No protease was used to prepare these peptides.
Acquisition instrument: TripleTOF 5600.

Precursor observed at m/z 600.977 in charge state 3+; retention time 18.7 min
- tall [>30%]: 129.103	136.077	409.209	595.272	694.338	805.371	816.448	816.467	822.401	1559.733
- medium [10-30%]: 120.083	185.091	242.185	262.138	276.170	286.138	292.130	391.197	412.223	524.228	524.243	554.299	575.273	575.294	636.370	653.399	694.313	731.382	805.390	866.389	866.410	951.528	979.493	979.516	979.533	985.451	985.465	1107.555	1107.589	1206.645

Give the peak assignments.
262.14 [y_2], 409.21 [y_3], 524.23 [y_4], 595.27 [y_5], 694.34 [y_6], 822.40 [y_7], 985.47 [y_8], 1559.73 [y_13], 242.19 [b_2], 653.40 [b_6], 816.47 [b_7], 979.53 [b_8], 1107.59 [b_9], 554.30 [b_9^2], 1206.65 [b_10], 391.20 [y_3-H2O], 805.37 [y_7-NH3], 636.37 [b_6-NH3], 951.53 [a_8], 185.09 [int PS], 276.17 [int FK], 286.14 [int VAD], 292.13 [int YQ], 412.22 [int PSIN], 120.08 [immonium F], 136.08 [immonium Y]

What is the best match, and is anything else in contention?
IKPSINYYQVADFKD
How sure: 98%

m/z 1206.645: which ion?
The ion observed at m/z 1206.645 is b_10. It represents the first 10 residues (IKPSINYYQV), charge 1+.

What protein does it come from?
Ribonuclease T2 (RNASET2, O00584), residues 156 to 170.

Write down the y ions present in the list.
y2, y3, y4, y5, y6, y7, y8 and y13.